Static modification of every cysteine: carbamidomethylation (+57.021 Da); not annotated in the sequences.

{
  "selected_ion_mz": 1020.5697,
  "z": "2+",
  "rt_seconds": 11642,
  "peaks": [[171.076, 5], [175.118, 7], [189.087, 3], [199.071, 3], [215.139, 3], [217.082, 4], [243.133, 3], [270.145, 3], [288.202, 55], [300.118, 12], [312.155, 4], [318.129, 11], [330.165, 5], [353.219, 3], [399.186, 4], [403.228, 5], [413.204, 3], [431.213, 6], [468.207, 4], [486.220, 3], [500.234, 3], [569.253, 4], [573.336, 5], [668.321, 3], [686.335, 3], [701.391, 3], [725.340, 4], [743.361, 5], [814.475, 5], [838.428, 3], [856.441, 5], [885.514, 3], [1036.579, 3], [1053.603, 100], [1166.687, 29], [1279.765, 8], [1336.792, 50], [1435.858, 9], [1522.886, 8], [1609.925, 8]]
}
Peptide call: TSELSSVGLLPAALQGIDIR
Estimated confidence: firm
Calculated monoisotopic mass: 2039.1263 Da | Mass error: -0.7 ppm | Matched intensity: 93% | Precursor neutral mass: 2039.125 Da | Residues whose order the peaks leave open: T1-S2, P11-A12, G16-I17
Ion assignments: 171.08 -> b2-H2O, 175.12 -> y1, 189.09 -> b2, 199.07 -> SE-H2O internal, 215.14 -> EL-CO internal, 217.08 -> SE internal, 243.13 -> EL internal, 288.20 -> y2, 300.12 -> b3-H2O, 312.16 -> SEL-H2O internal, 318.13 -> b3, 330.17 -> SEL internal, 353.22 -> LPAA internal, 403.23 -> y3, 413.20 -> b4-H2O, 431.21 -> b4, 500.23 -> b5-H2O, 573.34 -> y5, 686.34 -> b7-H2O, 701.39 -> y6, 743.36 -> b8-H2O, 814.48 -> y7, 856.44 -> b9-H2O, 885.51 -> y8, 1036.58 -> y10-NH3, 1053.60 -> y10, 1166.69 -> y11, 1279.77 -> y12, 1336.79 -> y13, 1435.86 -> y14, 1522.89 -> y15, 1609.93 -> y16

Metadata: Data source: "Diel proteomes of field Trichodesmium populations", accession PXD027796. Recorded for this sample: organism: Trichodesmium; material: colonies of mixed morphology; setting: open ocean surface, subtropical Atlantic; extract: SDS protein extract, tryptic digest. Protein cleavage by trypsin. MS/MS acquired on Q Exactive HF.